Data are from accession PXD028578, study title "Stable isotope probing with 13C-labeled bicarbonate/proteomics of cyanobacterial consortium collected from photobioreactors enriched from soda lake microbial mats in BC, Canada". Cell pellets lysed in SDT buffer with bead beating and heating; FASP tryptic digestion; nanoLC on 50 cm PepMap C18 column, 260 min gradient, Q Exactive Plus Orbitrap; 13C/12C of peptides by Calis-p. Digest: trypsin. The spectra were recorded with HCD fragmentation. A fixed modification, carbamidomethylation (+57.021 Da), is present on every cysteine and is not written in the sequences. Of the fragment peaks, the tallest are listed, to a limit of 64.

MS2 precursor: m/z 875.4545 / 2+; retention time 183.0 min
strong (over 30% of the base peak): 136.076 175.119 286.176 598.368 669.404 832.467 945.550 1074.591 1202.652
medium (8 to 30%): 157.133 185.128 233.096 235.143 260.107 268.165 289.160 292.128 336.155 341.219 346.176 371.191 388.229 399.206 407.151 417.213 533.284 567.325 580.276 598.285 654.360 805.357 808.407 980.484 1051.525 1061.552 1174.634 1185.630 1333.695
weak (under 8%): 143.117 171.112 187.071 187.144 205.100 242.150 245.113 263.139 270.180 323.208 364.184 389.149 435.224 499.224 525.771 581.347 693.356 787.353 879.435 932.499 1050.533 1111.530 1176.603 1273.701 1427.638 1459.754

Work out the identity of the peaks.
175.119 -> y1+ | 289.160 -> y2+ | 388.229 -> y3+ | 598.368 -> y5+ | 669.404 -> y6+ | 832.467 -> y7+ | 945.550 -> y8+ | 1074.591 -> y9+ | 1202.652 -> y10+ | 1333.695 -> y11+ | 185.128 -> b2+ | 286.176 -> b3+ | 417.213 -> b4+ | 805.357 -> b7+ | 1185.630 -> y10-NH3+ | 268.165 -> b3-H2O+ | 399.206 -> b4-H2O+ | 787.353 -> b7-H2O+ | 157.133 -> a2+ | 205.100 -> int(TM-CO) | 233.096 -> int(TM) | 260.107 -> int(MQ) | 346.176 -> int(LTM) | 371.191 -> int(QEL) | 389.149 -> int(MQE) | 136.076 -> immonium Y

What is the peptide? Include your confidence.
- ALTMMQELYAPIVNR, secure, 99%

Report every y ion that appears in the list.
y1, y2, y3, y5, y6, y7, y8, y9, y10 and y11.

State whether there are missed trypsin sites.
Missed sites: 0.

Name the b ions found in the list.
b2, b3, b4 and b7.

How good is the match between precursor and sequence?
The mass error is -0.5 ppm, as the calculated m/z is 875.4550.